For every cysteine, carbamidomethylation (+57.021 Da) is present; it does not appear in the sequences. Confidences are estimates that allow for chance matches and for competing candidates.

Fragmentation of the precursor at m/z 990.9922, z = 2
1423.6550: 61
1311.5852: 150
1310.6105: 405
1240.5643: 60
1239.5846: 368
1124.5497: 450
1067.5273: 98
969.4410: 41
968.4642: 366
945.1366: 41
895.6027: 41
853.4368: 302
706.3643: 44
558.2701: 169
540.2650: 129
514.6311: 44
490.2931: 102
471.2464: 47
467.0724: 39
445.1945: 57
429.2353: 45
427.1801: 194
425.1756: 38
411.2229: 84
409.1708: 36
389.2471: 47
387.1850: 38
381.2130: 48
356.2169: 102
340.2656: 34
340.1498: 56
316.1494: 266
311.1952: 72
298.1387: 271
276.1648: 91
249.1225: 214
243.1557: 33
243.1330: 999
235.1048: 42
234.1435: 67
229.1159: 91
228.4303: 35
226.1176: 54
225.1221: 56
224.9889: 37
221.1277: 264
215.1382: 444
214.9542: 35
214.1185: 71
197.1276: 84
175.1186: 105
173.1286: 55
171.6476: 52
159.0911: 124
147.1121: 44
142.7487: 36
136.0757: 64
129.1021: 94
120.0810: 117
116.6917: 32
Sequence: IEIDSLADGVDFSETLTR (confidence 0.99)
PTMs: none | Formula: C85H137N21O33 | Calculated monoisotopic mass: 1979.9688 Da | Precursor mass error: +0.5 ppm | Cleavages seen: 15 of 17 | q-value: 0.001 | Protein: Endoplasmic reticulum chaperone BIP (DASC09_044940, A0AAV5QRU0) | Observed mass: 1979.970 Da | Residues the ladder does not order: I1-E2, S13-E14
Fragment ions: 120.0810: Imm-F | 175.1186: y1+ | 215.1382: a2+ | 225.1221: b2-H2O+ | 229.1159: ID internal | 235.1048: FS internal | 243.1330: b2+ | 276.1648: y2+ | 298.1387: IDS-H2O internal | 316.1494: IDS internal | 356.2169: b3+ | 387.1850: DSLA internal | 389.2471: y3+ | 471.2464: b4+ | 490.2931: y4+ | 540.2650: b5-H2O+ | 558.2701: b5+ | 706.3643: y6+ | 853.4368: y7+ | 968.4642: y8+ | 1067.5273: y9+ | 1124.5497: y10+ | 1239.5846: y11+ | 1310.6105: y12+

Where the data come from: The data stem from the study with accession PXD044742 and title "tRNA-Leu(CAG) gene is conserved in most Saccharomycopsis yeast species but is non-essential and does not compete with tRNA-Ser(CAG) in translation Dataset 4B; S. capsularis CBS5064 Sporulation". Organism(s): Saccharomycopsis capsularis. Peptides were produced with trypsin as the protease. Measured on Q Exactive. Fragment peaks have been charge-reduced to 1+ wherever their charge could be determined.